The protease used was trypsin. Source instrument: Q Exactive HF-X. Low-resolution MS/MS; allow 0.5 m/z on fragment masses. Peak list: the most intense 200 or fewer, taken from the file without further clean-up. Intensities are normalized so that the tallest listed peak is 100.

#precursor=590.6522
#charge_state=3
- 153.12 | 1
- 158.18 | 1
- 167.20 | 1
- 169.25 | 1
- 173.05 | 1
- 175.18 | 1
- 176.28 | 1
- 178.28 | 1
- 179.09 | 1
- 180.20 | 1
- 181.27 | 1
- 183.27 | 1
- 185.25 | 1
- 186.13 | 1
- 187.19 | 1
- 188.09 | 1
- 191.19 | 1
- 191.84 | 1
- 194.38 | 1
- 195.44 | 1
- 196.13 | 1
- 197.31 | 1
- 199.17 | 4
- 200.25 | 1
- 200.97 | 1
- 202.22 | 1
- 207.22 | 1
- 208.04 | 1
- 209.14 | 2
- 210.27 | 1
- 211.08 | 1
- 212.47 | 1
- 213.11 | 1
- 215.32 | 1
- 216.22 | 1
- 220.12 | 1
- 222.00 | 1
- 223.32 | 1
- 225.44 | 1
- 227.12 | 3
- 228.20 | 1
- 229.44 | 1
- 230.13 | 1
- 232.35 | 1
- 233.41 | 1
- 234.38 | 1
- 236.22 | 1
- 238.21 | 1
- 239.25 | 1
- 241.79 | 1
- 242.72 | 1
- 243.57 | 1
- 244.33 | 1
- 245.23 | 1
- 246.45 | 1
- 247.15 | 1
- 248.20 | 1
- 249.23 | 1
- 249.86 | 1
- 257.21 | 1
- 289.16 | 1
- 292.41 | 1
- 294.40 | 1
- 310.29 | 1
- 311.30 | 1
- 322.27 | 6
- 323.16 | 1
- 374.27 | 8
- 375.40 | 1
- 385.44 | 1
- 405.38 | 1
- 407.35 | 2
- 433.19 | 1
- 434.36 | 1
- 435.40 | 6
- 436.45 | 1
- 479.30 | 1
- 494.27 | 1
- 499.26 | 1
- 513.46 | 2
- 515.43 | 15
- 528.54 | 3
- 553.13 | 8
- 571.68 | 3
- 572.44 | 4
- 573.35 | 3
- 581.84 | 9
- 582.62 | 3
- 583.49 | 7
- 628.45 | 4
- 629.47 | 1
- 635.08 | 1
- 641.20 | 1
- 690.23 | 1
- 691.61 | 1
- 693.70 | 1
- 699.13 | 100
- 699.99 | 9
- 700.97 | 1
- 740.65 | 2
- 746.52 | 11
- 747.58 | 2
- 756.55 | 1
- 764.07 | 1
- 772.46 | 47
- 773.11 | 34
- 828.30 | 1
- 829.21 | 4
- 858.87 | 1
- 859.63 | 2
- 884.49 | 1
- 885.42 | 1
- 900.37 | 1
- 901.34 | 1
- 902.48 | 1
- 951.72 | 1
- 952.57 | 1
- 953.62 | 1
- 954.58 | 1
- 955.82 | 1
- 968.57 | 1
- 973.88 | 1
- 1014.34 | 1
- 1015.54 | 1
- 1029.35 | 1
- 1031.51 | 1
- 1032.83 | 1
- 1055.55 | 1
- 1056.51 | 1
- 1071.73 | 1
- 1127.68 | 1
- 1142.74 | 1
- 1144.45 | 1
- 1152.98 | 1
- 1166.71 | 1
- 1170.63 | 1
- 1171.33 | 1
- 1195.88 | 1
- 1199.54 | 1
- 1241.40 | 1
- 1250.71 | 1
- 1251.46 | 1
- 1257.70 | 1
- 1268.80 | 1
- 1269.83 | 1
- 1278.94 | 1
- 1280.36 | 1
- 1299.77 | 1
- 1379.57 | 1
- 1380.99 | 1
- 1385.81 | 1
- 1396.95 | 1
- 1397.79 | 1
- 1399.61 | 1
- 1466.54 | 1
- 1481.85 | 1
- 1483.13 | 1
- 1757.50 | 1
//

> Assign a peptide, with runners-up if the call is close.
ILM[+15.9949]PEDWIGWPLRK, 99%

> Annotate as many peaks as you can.
199.17 a2; 227.12 b2; 374.27 b3; 375.40 b3 isotope; 435.40 y7++; 513.46 y4; 515.43 y12+++; 528.54 y8++; 553.13 y13+++; 572.44 a5; 699.13 y11++; 772.46 y12++; 829.21 y13++